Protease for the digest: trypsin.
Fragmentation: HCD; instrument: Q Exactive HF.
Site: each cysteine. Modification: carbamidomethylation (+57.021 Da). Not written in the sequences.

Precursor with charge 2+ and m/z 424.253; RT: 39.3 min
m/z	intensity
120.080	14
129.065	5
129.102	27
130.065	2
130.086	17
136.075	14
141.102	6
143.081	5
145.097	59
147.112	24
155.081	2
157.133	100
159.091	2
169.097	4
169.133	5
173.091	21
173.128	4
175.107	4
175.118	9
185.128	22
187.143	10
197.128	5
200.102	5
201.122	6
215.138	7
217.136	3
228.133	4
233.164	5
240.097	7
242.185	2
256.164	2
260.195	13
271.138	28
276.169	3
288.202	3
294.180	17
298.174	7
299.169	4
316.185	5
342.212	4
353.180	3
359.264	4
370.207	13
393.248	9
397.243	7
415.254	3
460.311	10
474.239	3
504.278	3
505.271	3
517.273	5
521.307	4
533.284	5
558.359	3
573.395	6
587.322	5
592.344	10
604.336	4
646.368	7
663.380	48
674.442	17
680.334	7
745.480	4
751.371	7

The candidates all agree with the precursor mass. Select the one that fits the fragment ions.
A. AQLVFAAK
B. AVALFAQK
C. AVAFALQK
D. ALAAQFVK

Option: D; peptide: ALAAQFVK.

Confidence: 0.95
What each peak is: 120.080: Imm-F, 129.102: y1-H2O, 130.086: y1-NH3, 147.112: y1, 157.133: a2, 185.128: b2, 256.164: b3, 271.138: AAQ internal, 393.248: y3, 504.278: y4-NH3, 521.307: y4, 592.344: y5, 663.380: y6